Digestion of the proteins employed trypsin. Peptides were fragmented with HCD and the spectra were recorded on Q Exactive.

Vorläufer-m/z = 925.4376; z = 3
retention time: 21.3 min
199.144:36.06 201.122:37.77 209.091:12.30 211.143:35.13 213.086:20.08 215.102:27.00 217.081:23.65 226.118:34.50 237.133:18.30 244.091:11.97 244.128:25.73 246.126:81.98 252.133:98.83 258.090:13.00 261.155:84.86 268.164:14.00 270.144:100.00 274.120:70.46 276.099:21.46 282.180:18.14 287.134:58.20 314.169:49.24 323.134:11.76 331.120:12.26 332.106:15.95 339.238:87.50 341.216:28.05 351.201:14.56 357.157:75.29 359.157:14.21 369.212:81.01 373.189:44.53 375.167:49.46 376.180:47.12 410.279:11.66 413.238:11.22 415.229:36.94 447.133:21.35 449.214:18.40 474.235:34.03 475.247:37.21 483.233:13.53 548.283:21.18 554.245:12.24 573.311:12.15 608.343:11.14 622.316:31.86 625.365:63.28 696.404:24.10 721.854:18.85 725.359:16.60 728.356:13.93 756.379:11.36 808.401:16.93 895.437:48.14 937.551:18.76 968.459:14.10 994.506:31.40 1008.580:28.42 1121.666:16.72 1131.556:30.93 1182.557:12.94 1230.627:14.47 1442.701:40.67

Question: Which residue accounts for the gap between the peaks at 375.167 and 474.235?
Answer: The gap is 99.068, which matches valine (V), residue mass 99.068.

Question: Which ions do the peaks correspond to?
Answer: {"201.122": "b2", "244.128": "y2-NH3", "261.155": "y2", "314.169": "int VVD", "332.106": "int SED", "357.157": "b3-H2O", "359.157": "y3-NH3", "373.189": "int C[Propionamide]VV", "375.167": "b3", "376.180": "y3", "413.238": "int VVVD", "447.133": "int SEDD", "449.214": "int PDVH", "474.235": "b4", "475.247": "y4", "548.283": "int PDVHV", "573.311": "b5", "622.316": "y5", "721.854": "y12^2+", "808.401": "y6", "895.437": "y7", "994.506": "y8", "1131.556": "y9", "1230.627": "y10", "1442.701": "y12"}

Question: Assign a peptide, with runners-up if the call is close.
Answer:
- VTC[Propionamide]VVVDVSEDDPDVHVSWFVDNK (very likely, 90%)

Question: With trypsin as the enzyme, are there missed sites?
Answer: Count: 0.

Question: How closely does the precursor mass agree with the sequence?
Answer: The computed m/z is 925.4374; the error is therefore +0.2 ppm.

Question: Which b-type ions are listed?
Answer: b2, b3, b4 and b5.

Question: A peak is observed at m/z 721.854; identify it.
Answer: m/z 721.854 = y12^2+; the last 12 residues (PDVHVSWFVDNK), charge 2+.